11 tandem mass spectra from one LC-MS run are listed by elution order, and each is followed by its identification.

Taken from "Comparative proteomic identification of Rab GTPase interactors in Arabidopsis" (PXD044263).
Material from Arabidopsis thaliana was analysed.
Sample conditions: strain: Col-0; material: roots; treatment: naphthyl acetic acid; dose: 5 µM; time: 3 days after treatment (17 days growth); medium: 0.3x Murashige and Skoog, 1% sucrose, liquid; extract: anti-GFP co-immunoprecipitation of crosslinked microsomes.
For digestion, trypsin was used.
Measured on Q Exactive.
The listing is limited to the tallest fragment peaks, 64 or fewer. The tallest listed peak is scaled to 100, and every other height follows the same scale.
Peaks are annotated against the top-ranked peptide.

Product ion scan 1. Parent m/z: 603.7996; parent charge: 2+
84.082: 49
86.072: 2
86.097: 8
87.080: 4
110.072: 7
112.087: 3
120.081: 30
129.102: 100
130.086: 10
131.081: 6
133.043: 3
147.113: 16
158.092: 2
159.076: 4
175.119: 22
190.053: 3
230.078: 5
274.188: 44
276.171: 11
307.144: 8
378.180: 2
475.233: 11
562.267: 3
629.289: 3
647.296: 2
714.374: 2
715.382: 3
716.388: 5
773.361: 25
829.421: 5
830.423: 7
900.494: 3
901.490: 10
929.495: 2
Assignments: {"y(1)-H2O": 129.102, "immonium K-NH3": 84.082, "immonium F": 120.081, "y(7)": 773.361, "y(1)": 147.113, "y(4)": 475.233, "y(1)-NH3": 130.086, "y(2)": 307.144, "a(2)": 131.081, "b(8)": 829.421, "b(2)": 159.076, "immonium C(cam)": 133.043, "y(5)": 562.267, "y(3)": 378.180}
Likeliest peptide: SAFKPNSPAC[Carbamidomethyl]K, confident, 99%
Bonds covered: 7 of 10

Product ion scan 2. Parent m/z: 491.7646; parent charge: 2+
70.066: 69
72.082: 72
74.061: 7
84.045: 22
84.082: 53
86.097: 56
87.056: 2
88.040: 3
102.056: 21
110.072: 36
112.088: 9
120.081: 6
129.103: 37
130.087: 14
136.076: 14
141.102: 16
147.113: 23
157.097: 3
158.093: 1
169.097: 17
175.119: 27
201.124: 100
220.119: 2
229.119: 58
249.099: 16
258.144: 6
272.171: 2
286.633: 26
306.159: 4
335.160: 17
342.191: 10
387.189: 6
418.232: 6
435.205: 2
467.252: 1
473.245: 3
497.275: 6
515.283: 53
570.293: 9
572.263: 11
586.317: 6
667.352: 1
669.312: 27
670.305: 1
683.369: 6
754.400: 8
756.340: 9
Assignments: {"a(2)": 201.124, "immonium V": 72.082, "immonium P": 70.066, "b(2)": 229.119, "y(5)": 515.283, "immonium K-NH3": 84.082, "y(1)-H2O": 129.103, "y(1)": 147.113, "immonium E-H2O": 84.045, "immonium E": 102.056, "internal AP": 169.097, "internal AP-CO": 141.102, "y(1)-NH3": 130.087, "y(7)^2+": 342.191, "y(8)": 754.400, "y(7)": 683.369, "y(4)": 418.232, "y(5)^2+": 258.144, "y(6)": 586.317, "y(5)-H2O": 497.275}
Likeliest peptide: VEAPAPPSSK, confident, 99%
Bonds covered: 6 of 9

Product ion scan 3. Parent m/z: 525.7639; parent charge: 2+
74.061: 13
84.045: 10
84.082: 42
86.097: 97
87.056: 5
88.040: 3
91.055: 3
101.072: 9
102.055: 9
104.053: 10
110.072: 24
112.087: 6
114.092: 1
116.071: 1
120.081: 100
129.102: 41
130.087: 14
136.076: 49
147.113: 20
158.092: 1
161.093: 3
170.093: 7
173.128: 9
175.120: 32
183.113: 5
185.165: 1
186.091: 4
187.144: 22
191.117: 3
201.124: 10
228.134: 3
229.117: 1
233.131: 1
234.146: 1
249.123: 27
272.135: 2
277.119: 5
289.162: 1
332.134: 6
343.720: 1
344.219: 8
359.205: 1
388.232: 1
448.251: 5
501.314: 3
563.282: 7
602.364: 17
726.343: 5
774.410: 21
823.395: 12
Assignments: {"immonium L/I": 86.097, "immonium Y": 136.076, "y(1)": 175.120, "y(7)": 823.395, "y(5)": 563.282, "immonium R-NH3": 112.087, "y(6)": 726.343, "immonium N": 87.056, "y(4)": 448.251, "immonium D": 88.040, "b(2)": 228.134, "y(1)-NH3": 158.092}
Likeliest peptide: INPYDVSSR, fairly confident, 90%
Bonds covered: 5 of 8
Probable second peptide in the scan: FEGDTLVNR (2+), giving b(2) 277.119, y(2) 289.162, y(3) 388.232, y(4) 501.314, y(5) 602.364, y(7) 774.410

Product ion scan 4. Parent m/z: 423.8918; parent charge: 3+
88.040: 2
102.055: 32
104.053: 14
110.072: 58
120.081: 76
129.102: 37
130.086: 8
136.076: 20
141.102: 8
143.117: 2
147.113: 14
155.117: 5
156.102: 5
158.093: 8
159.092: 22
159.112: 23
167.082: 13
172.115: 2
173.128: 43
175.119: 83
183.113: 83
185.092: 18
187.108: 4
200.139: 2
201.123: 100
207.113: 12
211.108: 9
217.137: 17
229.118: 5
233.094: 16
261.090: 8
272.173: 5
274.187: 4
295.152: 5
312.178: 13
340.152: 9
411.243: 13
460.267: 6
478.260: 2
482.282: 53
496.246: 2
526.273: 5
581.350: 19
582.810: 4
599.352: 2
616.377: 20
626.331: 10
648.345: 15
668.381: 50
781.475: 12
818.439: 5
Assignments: {"a(2)": 201.123, "y(1)": 175.119, "immonium H": 110.072, "y(4)": 482.282, "y(6)": 668.381, "a(1)": 102.055, "internal SV-CO": 159.112, "y(5)": 581.350, "internal EM-CO": 233.094, "immonium M": 104.053, "y(3)": 411.243, "y(2)": 312.178, "y(7)": 781.475, "b(3)-H2O": 340.152, "b(2)-H2O": 211.108, "y(1)-NH3": 158.093, "internal EM": 261.090, "b(2)": 229.118, "y(2)-NH3": 295.152, "internal SV": 187.108}
Likeliest peptide: EVEMISVAVHR, confident, 99%
Bonds covered: 8 of 10

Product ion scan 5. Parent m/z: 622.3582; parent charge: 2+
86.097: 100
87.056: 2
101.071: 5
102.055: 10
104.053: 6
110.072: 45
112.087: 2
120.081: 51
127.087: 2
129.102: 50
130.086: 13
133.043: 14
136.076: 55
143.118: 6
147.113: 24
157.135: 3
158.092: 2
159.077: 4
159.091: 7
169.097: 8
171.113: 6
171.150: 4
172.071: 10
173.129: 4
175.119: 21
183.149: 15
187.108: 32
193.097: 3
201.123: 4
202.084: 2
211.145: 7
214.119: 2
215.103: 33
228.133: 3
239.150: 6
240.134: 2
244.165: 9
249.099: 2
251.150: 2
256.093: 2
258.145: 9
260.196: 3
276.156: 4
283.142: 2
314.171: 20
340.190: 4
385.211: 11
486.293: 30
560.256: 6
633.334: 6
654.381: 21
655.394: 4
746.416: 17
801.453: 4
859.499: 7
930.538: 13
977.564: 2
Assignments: {"immonium L/I": 86.097, "y(1)-H2O": 129.102, "b(2)": 215.103, "a(2)": 187.108, "y(1)": 147.113, "b(3)": 314.171, "y(6)": 746.416, "y(1)-NH3": 130.086, "y(8)": 930.538, "b(4)": 385.211, "immonium E": 102.055, "y(7)": 859.499, "y(5)": 633.334, "immonium N": 87.056, "immonium R-NH3": 112.087}
Likeliest peptide: DVVAILNESRK, fairly confident, 90%
Bonds covered: 6 of 10

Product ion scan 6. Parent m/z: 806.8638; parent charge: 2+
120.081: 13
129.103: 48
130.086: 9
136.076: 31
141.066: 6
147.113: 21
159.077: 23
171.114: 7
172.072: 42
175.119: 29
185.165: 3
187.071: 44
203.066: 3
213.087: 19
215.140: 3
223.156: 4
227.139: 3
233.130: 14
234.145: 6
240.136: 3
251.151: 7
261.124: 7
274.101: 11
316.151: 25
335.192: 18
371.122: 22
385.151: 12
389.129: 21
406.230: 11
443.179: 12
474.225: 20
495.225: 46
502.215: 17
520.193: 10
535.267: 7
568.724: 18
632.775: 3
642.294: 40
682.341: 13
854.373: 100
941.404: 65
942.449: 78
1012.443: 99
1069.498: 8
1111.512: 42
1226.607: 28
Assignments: {"y(7)": 854.373, "y(9)": 1012.443, "y(8)": 941.404, "y(1)-H2O": 129.103, "y(4)": 495.225, "b(2)": 187.071, "y(10)": 1111.512, "y(5)": 642.294, "internal SDL": 316.151, "a(2)": 159.077, "b(4)-H2O": 371.122, "y(1)": 147.113, "b(4)": 389.129, "internal PD": 213.087, "y(3)": 335.192, "b(5)": 502.215, "immonium F": 120.081, "b(3)": 274.101, "y(1)-NH3": 130.086, "internal VA": 171.114, "internal SD": 203.066}
Likeliest peptide: GESDLVASPDFC[Carbamidomethyl]STK, confident, 99%
Bonds covered: 11 of 14 | Protein's organism: Arabidopsis thaliana

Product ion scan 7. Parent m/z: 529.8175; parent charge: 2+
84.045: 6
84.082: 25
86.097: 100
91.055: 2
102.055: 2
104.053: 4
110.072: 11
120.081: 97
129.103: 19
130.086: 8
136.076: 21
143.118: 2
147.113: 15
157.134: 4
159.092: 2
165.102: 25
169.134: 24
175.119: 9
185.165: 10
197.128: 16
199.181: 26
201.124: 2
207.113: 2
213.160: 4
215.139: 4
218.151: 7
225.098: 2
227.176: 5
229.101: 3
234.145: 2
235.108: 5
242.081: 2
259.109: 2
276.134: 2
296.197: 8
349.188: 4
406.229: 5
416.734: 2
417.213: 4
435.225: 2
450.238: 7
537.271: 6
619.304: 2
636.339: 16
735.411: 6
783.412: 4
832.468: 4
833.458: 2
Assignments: {"immonium L/I": 86.097, "a(2)": 199.181, "immonium K-NH3": 84.082, "y(1)-H2O": 129.103, "y(6)": 636.339, "y(1)": 147.113, "internal PVV": 296.197, "y(1)-NH3": 130.086, "y(5)": 537.271, "y(7)": 735.411, "y(4)": 406.229, "b(2)": 227.176, "immonium M": 104.053, "y(8)": 832.468, "y(2)": 234.145, "y(8)^2+": 416.734}
Likeliest peptide: LLPVVMTASK, confident, 99%
Bonds covered: 7 of 9

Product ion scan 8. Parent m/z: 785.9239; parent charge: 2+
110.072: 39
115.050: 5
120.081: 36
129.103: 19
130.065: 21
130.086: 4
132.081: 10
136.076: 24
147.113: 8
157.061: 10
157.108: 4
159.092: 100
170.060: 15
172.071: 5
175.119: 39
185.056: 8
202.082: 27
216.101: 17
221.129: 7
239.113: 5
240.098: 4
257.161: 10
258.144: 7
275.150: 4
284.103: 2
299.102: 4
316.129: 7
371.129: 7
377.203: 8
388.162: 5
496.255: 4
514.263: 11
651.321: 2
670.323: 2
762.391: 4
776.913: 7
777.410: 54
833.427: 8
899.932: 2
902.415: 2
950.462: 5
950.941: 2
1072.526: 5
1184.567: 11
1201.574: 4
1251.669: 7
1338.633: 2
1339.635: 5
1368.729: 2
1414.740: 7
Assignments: {"prec-NH3^2+": 777.410, "y(1)": 175.119, "immonium Y": 136.076, "b(11)": 1184.567, "y(2)-NH3": 257.161, "b(8)": 833.427, "y(12)": 1251.669, "prec-H2O^2+": 776.913, "y(13)": 1414.740, "b(7)": 762.391, "y(1)-H2O": 157.108}
Likeliest peptide: RYSGALNAYSTIVR, fairly confident, 90%
Bonds covered: 6 of 13 | Protein's organism: Arabidopsis thaliana

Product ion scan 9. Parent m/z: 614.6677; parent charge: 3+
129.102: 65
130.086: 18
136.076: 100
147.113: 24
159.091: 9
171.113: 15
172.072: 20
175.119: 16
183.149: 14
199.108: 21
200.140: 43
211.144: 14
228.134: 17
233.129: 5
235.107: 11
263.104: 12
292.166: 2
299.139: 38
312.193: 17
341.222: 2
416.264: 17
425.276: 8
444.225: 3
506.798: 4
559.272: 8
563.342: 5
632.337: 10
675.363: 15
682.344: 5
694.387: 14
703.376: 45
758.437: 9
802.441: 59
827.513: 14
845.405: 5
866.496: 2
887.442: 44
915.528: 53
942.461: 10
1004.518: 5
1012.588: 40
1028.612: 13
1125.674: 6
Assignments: {"immonium Y": 136.076, "y(1)-H2O": 129.102, "b(7)": 887.442, "y(10)": 1012.588, "a(2)": 299.139, "y(1)": 147.113, "y(1)-NH3": 130.086, "y(13)^2+": 694.387, "y(8)": 827.513, "y(14)^2+": 758.437, "y(11)": 1125.674, "y(11)^2+": 563.342, "y(10)^2+": 506.798, "b(7)^2+": 444.225}
Likeliest peptide: YYKDFLGQGVRPSALK, fairly confident, 90%
Bonds covered: 7 of 15 | Protein's organism: Arabidopsis thaliana
Probable second peptide in the scan: TPILVATDVAAR (2+), giving y(1) 175.119, b(2) 199.108, b(3) 312.193, y(4) 416.264, b(4) 425.276, y(6) 632.337, y(7) 703.376, y(8) 802.441, y(9) 915.528, y(10) 1028.612

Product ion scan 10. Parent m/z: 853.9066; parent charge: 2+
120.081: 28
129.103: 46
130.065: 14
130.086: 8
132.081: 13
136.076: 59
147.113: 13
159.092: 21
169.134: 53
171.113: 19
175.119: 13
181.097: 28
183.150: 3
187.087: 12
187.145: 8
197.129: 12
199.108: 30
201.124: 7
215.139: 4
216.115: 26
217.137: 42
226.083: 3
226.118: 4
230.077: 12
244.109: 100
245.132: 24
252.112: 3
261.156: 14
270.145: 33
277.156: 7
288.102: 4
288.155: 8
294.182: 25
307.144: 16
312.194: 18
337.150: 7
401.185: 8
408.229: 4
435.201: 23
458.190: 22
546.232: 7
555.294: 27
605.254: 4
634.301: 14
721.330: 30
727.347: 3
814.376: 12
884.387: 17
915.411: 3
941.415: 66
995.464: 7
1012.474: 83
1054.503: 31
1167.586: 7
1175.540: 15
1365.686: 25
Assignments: {"y(9)": 1012.474, "immonium Y": 136.076, "y(1)-H2O": 129.103, "a(2)": 217.137, "internal SSL-H2O": 270.145, "immonium F": 120.081, "y(4)": 555.294, "b(2)": 245.132, "internal PTSGD": 458.190, "y(10)": 1175.540, "y(2)": 261.156, "y(1)": 147.113, "y(7)": 814.376, "internal SSL": 288.155, "b(4)-H2O": 401.185, "y(1)-NH3": 130.086, "y(3)": 408.229, "internal PTSGDF": 605.254, "y(6)": 727.347}
Likeliest peptide: LMSSLYPTSGDFFNK, confident, 99%
Bonds covered: 9 of 14
Probable second peptide in the scan: GWVPTLLGYSAQGAC[Carbamidomethyl]K (2+), giving b(2) 244.109, y(2) 307.144, y(4) 435.201, y(6) 634.301, y(7) 721.330, y(9) 941.415, y(10) 1054.503, y(11) 1167.586, y(13) 1365.686

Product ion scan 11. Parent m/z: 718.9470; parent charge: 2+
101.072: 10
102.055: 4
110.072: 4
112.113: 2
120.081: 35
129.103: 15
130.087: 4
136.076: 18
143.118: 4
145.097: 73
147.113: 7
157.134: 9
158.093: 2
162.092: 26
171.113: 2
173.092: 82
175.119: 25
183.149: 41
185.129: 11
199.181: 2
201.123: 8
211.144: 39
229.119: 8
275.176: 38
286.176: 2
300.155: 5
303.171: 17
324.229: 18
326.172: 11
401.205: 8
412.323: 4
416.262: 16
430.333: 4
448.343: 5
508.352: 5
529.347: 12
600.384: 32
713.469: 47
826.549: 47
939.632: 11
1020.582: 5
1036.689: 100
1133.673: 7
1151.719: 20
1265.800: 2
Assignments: {"y(10)": 1036.689, "b(2)": 173.092, "a(2)": 145.097, "y(7)": 713.469, "y(8)": 826.549, "internal PI-CO": 183.149, "internal PI": 211.144, "y(6)": 600.384, "y(1)": 175.119, "y(11)": 1151.719, "internal PII": 324.229, "y(4)": 416.262, "y(5)": 529.347, "internal LDP": 326.172, "internal AL": 185.129, "y(9)": 939.632, "internal AL-CO": 157.134, "b(4)": 401.205, "internal LD-CO": 201.123, "internal LD": 229.119, "internal PIIIA": 508.352, "internal ALD": 300.155, "internal LG-CO": 143.118, "b(3)": 286.176, "y(1)-NH3": 158.093, "internal LG": 171.113}
Likeliest peptide: TALDPIIIAIALGR, confident, 99%
Bonds covered: 10 of 13 | Protein's organism: Arabidopsis thaliana